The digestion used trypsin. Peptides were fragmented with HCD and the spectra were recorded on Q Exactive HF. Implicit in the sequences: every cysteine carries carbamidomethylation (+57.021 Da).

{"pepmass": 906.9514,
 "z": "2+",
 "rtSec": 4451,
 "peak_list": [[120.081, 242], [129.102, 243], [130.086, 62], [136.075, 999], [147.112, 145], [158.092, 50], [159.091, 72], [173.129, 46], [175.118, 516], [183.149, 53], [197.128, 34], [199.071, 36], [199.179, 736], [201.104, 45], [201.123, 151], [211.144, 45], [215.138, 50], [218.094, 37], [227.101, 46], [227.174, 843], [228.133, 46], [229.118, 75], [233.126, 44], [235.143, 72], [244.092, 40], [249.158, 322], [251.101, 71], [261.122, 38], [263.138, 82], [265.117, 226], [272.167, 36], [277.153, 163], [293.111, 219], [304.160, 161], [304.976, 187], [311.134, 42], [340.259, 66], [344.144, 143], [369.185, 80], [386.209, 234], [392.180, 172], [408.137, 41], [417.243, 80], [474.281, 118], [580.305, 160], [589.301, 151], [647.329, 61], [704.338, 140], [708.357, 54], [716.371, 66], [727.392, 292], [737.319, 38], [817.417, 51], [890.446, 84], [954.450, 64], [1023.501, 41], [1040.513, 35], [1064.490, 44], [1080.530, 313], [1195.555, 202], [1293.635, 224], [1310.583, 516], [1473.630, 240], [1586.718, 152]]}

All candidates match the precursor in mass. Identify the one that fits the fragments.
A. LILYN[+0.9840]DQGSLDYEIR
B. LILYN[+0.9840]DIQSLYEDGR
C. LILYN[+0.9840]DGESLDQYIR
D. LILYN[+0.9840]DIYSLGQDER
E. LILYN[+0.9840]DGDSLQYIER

E, sequence LILYN[+0.9840]DGDSLQYIER.

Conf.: firm, 99%
Fragment annotation: 136.075: immonium Y, 158.092: y1-NH3, 173.129: int(SL-CO), 175.118: y1, 199.179: a2, 201.123: int(SL), 227.174: b2, 249.158: int(LY-CO), 277.153: int(LY), 304.160: y2, 340.259: b3, 392.180: int(LYN[+0.9840]), 417.243: y3, 580.305: y4, 708.357: y5, 737.319: y12++, 1023.501: y8, 1080.530: y9, 1195.555: y10, 1310.583: y11, 1473.630: y12, 1586.718: y13